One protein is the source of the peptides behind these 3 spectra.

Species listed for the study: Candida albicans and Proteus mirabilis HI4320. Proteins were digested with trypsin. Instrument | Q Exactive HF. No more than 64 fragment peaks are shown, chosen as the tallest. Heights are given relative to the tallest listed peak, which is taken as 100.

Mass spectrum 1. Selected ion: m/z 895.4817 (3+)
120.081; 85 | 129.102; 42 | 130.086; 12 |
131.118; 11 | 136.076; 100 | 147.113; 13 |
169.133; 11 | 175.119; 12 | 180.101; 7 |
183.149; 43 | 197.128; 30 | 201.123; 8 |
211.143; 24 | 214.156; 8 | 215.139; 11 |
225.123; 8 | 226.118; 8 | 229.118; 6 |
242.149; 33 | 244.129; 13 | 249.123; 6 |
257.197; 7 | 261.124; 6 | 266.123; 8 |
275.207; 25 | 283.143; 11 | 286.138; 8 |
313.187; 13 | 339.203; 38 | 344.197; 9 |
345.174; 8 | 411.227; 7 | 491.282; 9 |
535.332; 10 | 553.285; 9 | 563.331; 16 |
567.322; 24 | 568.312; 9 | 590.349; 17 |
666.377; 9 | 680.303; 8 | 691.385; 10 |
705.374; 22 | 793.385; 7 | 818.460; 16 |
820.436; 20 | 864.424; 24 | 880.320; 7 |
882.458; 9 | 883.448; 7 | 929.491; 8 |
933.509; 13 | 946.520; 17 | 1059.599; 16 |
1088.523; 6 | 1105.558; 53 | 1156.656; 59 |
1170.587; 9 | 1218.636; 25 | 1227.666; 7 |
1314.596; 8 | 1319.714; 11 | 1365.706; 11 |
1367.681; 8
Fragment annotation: {"y1 +K": 147.113, "y2 +K": 275.207, "y4 +TD": 491.282, "y5 +V": 590.349, "y6 +D": 705.374, "y7 +L": 818.460, "y8 +Q": 946.520, "y9 +L": 1059.599, "y10 +P": 1156.656, "y11 +Y": 1319.714, "b2 +LQ": 242.149, "b3 +A": 313.187, "b5 +LH": 563.331, "b6 +Q": 691.385, "b7 +E": 820.436, "b8 +L": 933.509, "b10 +GD": 1105.558, "b10^2": 553.285, "b11 +L": 1218.636, "b12 +F": 1365.706, "y1-18": 129.102, "y1-17": 130.086, "y2-18": 257.197, "y8-17": 929.491, "b2-17": 225.123, "b10-17": 1088.523, "a2": 214.156, "a5": 535.332, "PL-28 internal": 183.149, "VT internal": 201.123, "PL internal": 211.143, "DL internal": 229.118, "DK internal": 244.129, "YP internal": 261.124, "HQ internal": 266.123, "LGD internal": 286.138, "PLQ internal": 339.203, "TDK internal": 345.174, "PLQLDV internal": 666.377, "imm. F": 120.081, "imm. Y": 136.076}
Match: LQALHQELGDLFYPLQLDVTDKK, 0.99

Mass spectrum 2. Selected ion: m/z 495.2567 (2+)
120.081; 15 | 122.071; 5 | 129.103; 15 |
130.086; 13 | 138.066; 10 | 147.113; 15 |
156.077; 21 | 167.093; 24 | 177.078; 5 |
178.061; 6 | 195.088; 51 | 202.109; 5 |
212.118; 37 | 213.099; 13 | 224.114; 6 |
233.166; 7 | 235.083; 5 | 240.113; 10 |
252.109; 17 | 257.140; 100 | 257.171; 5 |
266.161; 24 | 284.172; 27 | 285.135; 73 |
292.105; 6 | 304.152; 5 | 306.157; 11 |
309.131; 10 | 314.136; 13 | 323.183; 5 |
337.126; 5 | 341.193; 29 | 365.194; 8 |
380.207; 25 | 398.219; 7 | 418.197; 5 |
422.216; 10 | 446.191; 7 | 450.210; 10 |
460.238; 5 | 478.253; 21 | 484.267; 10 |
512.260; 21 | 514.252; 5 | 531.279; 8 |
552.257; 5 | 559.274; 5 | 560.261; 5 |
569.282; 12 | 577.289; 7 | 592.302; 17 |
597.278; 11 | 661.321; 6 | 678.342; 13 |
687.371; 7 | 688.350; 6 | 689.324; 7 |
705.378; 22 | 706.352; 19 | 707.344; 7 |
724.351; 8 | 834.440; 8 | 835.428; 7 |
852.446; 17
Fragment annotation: {"y1 +K": 147.113, "y2 +H": 284.172, "y3 +G": 341.193, "y4 +H": 478.253, "y5 +N": 592.302, "y6 +I": 705.378, "y7 +F": 852.446, "b2 +HF": 285.135, "b3 +I": 398.219, "b4 +N": 512.260, "b6 +HG": 706.352, "y1-18": 129.103, "y1-17": 130.086, "y2-18": 266.161, "y3-18": 323.183, "y4-18": 460.238, "y6-17": 688.350, "y7-17": 835.428, "b3-18": 380.207, "b6-17": 689.324, "a2": 257.140, "a4": 484.267, "HG-28 internal": 167.093, "HG internal": 195.088, "NH-28 internal": 224.114, "NH internal": 252.109, "NHG internal": 309.131, "INH internal": 365.194, "INHG internal": 422.216, "NHGH internal": 446.191, "imm. F": 120.081}
Match: HFINHGHK, 0.99

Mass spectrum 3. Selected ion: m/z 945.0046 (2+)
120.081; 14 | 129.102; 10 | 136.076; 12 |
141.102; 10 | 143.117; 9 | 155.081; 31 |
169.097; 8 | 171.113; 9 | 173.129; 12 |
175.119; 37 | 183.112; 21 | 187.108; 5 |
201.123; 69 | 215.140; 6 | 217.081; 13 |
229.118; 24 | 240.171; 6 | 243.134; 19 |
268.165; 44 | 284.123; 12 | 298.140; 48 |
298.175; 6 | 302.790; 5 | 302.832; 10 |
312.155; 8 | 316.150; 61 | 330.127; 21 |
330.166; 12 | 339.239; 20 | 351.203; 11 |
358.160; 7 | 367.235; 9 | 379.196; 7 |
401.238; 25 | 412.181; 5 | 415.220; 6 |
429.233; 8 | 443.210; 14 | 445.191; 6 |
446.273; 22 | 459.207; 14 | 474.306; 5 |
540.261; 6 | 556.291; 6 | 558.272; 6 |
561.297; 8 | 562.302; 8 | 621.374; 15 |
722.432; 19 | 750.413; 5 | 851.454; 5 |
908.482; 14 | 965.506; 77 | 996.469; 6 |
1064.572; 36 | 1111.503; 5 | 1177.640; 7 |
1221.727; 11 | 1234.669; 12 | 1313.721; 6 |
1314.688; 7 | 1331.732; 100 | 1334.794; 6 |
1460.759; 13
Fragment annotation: {"y1 +R": 175.119, "y4 +SLV": 474.306, "y5 +F": 621.374, "y6 +E": 750.413, "y7 +T": 851.454, "y8 +G": 908.482, "y9 +G": 965.506, "y10 +V": 1064.572, "y11 +L": 1177.640, "y12 +G": 1234.669, "y13 +P": 1331.732, "y14 +E": 1460.759, "b2 +VT": 201.123, "b3 +D": 316.150, "b4 +I": 429.233, "b5 +E": 558.272, "y13-18": 1313.721, "y13-17": 1314.688, "b2-18": 183.112, "b3-18": 298.140, "b5-18": 540.261, "a2": 173.129, "a4": 401.238, "GL-28 internal": 143.117, "PG internal": 155.081, "GL internal": 171.113, "IE-28 internal": 215.140, "TD internal": 217.081, "DI internal": 229.118, "IE internal": 243.134, "PGL internal": 268.165, "EPG internal": 284.123, "TDI-18 internal": 312.155, "TDI internal": 330.166, "DIE internal": 358.160, "PGLV internal": 367.235, "TDIE internal": 459.207, "imm. F": 120.081}
Match: VTDIEPGLVGGTEFSLVR, 0.99

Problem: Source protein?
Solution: NADP-dependent L-serine/L-allo-threonine dehydrogenase (ydfG, B4EVX9, Proteus mirabilis).

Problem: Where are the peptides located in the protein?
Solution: HFINHGHK (19-26), LQALHQELGDLFYPLQLDVTDKK (37-59), VTDIEPGLVGGTEFSLVR (172-189).

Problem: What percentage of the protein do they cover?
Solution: Out of 249 residues, 49; that is 20%.